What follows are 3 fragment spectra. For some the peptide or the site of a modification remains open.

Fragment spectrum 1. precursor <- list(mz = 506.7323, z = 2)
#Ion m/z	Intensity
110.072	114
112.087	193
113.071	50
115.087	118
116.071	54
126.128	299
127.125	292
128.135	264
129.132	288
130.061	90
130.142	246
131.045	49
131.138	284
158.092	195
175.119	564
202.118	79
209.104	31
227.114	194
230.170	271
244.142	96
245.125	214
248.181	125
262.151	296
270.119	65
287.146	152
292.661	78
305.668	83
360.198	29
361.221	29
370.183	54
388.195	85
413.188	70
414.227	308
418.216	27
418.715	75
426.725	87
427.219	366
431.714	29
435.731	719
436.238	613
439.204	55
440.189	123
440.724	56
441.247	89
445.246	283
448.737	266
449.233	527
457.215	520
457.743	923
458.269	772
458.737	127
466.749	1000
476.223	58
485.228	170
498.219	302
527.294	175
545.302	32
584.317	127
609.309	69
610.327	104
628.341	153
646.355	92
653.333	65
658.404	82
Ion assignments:
| m/z | ion |
|---|---|
| 175.119 | y1 |
| 262.151 | y2 |
| 527.294 | b5 |
| 584.317 | b6 |
| 292.661 | b6²⁺ |
| 158.092 | y1-NH3 |
| 244.142 | y2-H2O |
| 245.125 | y2-NH3 |
| 388.195 | y4-H3PO4 |
| 653.333 | b7-H3PO4 |
| 457.743 | precursor-H3PO4²⁺ |
| 498.219 | precursor-NH3²⁺ |
| 112.087 | imm. R-NH3 |
Candidate: EALRGGS(+79.97)SR (0.90); EALRGGSS(+79.97)R (0.05)
Molecular formula: C36H66N15O17P | Theoretical neutral mass: 1011.4499 Da | Species: Homo sapiens | Observed mass: 1011.450 Da | Stretches of unproven order: E1-G5

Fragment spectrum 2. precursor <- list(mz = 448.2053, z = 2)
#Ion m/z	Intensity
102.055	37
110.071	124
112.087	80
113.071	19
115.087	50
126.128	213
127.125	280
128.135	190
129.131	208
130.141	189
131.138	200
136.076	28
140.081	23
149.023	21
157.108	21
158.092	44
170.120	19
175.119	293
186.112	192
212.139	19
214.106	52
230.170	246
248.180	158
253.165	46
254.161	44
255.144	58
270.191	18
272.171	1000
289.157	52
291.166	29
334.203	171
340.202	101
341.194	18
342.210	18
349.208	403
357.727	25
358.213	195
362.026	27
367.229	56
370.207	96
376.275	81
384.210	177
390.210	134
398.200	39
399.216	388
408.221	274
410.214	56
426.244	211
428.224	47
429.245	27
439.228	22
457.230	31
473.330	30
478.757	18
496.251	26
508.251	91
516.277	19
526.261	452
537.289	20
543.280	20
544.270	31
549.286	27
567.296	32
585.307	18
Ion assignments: no ion series assigned
Candidate: none found
Observed mass: 894.396 Da

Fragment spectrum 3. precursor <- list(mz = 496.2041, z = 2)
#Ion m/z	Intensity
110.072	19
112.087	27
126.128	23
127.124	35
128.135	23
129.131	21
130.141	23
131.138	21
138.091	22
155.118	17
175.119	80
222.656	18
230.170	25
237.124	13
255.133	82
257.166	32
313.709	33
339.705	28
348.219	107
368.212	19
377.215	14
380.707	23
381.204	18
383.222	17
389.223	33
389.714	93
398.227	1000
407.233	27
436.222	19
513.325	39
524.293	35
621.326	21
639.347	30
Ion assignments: no ion series assigned
Candidate: not identified
Observed mass: 990.394 Da

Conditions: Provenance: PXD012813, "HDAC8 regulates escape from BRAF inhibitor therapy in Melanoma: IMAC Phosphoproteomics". This sample is of Homo sapiens origin. The study examines how HDAC8 drives adaptation and resistance of melanoma cells to BRAF inhibitor therapy, with phosphoproteomics used to find the signaling pathways HDAC8 regulates. These runs are fractions of one TMT-labelled multiplex of melanoma cell line samples, enriched for phosphoserine and phosphothreonine peptides by IMAC. Acquisition instrument: Q Exactive.